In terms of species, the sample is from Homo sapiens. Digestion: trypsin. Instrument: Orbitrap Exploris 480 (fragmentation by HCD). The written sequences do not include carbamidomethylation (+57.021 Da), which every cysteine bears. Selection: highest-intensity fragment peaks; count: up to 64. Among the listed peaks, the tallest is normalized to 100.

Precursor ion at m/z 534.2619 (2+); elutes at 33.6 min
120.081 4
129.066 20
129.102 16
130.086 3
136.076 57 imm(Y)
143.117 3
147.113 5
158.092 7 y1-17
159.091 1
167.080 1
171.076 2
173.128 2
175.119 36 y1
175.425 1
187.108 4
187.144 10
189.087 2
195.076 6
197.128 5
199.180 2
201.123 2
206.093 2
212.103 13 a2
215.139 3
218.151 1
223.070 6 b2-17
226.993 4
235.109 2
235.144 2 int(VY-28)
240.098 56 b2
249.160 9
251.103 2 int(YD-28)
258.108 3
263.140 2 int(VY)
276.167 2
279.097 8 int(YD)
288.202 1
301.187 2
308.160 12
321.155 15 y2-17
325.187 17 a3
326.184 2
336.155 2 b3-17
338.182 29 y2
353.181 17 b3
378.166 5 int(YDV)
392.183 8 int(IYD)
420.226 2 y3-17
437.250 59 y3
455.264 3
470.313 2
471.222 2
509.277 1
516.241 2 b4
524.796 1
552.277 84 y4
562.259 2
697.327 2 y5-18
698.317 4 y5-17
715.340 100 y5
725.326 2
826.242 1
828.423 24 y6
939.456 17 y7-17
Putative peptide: [-18.0106]-EQIYDVYR, probability 0.75; alternatively other, probability 0.25
Neutral mass: 1066.509 Da